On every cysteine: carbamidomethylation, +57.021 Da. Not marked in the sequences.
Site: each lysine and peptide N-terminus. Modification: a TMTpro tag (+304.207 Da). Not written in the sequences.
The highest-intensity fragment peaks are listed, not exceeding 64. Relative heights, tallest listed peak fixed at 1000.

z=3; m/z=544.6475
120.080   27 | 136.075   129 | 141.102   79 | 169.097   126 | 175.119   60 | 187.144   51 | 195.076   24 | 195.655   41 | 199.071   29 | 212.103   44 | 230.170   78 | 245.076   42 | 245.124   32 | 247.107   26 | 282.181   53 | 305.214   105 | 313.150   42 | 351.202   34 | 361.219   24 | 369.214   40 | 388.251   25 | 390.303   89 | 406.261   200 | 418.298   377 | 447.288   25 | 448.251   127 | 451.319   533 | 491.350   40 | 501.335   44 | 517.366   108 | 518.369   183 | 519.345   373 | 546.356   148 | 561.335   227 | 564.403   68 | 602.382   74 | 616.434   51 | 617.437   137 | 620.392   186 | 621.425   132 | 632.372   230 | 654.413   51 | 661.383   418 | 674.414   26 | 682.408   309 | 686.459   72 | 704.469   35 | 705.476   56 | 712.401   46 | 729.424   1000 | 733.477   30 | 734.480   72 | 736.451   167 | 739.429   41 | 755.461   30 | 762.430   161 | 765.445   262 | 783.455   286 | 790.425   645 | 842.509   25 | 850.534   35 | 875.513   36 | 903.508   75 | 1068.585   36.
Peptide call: IQDEIPALSVSR
Confidence: 99%
Modified residues: only the fixed ones | Share of listed intensity explained: 50% | Bond coverage: 10 of 11 | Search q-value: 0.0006 | Source protein: 26S proteasome regulatory subunit 6B (Psmc4, P54775) | Observed mass: 1630.921 Da
Ion assignments:
120.080   27 "none" | 136.075   129 "none" | 141.102   79 "int PA-CO" | 169.097   126 "int PA" | 175.119   60 "y1" | 187.144   51 "none" | 195.076   24 "none" | 195.655   41 "none" | 199.071   29 "none" | 212.103   44 "none" | 230.170   78 "none" | 245.076   42 "int DE" | 245.124   32 "y2-NH3" | 247.107   26 "none" | 282.181   53 "int IPA" | 305.214   105 "intact tag" | 313.150   42 "none" | 351.202   34 "none" | 361.219   24 "y3" | 369.214   40 "int PALS" | 388.251   25 "none" | 390.303   89 "a1" | 406.261   200 "none" | 418.298   377 "b1" | 447.288   25 "none" | 448.251   127 "y4" | 451.319   533 "none" | 491.350   40 "none" | 501.335   44 "none" | 517.366   108 "none" | 518.369   183 "none" | 519.345   373 "none" | 546.356   148 "b2" | 561.335   227 "y5" | 564.403   68 "none" | 602.382   74 "none" | 616.434   51 "none" | 617.437   137 "none" | 620.392   186 "none" | 621.425   132 "none" | 632.372   230 "y6" | 654.413   51 "none" | 661.383   418 "b3" | 674.414   26 "none" | 682.408   309 "none" | 686.459   72 "none" | 704.469   35 "none" | 705.476   56 "none" | 712.401   46 "y7-NH3" | 729.424   1000 "y7" | 733.477   30 "none" | 734.480   72 "none" | 736.451   167 "none" | 739.429   41 "none" | 755.461   30 "none" | 762.430   161 "a4" | 765.445   262 "none" | 783.455   286 "none" | 790.425   645 "b4" | 842.509   25 "y8" | 850.534   35 "none" | 875.513   36 "a5" | 903.508   75 "b5" | 1068.585   36 "none".

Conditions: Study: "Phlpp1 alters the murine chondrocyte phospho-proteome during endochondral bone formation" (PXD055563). Species sampled: Mus musculus. Sample conditions: material: chondrocytes; extract: total protein (unenriched); fraction: 12. Digestion: trypsin. These spectra were measured on Orbitrap Fusion Lumos.